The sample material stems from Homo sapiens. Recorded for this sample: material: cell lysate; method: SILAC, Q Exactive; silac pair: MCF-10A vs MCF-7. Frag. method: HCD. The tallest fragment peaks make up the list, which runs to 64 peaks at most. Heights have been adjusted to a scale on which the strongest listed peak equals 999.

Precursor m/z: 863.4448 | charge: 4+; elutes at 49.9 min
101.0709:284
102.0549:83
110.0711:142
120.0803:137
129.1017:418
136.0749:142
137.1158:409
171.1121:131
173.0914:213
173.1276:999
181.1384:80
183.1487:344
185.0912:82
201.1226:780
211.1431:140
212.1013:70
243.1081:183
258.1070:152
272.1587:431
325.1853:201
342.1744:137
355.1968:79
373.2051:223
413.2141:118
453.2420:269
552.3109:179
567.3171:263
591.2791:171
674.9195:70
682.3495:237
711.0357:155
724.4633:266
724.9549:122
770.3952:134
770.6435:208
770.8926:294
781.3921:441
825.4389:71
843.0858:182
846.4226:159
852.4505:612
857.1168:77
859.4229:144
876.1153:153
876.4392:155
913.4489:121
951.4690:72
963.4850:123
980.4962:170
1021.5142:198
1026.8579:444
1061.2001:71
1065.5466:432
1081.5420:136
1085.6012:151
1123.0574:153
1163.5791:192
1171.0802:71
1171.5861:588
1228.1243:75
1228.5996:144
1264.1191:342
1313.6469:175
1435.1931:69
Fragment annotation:
m/z 101.07: Imm-Q
m/z 102.05: Imm-E
m/z 120.08: Imm-F
m/z 171.11: internal VA
m/z 173.09: internal AT
m/z 173.13: a2+
m/z 183.15: internal PL-CO
m/z 201.12: b2+
m/z 211.14: internal PL
m/z 212.10: internal NP
m/z 243.11: internal NQ
m/z 258.11: y2-H2O+
m/z 272.16: b3+
m/z 325.19: internal PLN
m/z 342.17: internal NQV
m/z 355.20: b4-H2O+
m/z 373.21: b4+
m/z 413.21: internal NQVA
m/z 453.24: internal PLNQ
m/z 552.31: internal PLNQV
m/z 781.39: y21+++
m/z 825.44: b8+
m/z 843.09: y23+++
m/z 876.12: y24+++
m/z 1026.86: y28+++
m/z 1065.55: y19++
m/z 1123.06: y20++
m/z 1171.59: y21++
m/z 1228.60: y22++
m/z 1264.12: y23++
m/z 1313.65: y24++
Possible sequences: {"TVATPLNQVANPN[Deamidated]SAIFGGARPREEVVQKEQE": "85%"}
Mods: deamidation on N13 | Error: -1.1 ppm | Share of listed intensity explained: 59% | Source protein: Eukaryotic translation initiation factor 4H (EIF4H, Q15056) | Location: 217-248 | Organism: Homo sapiens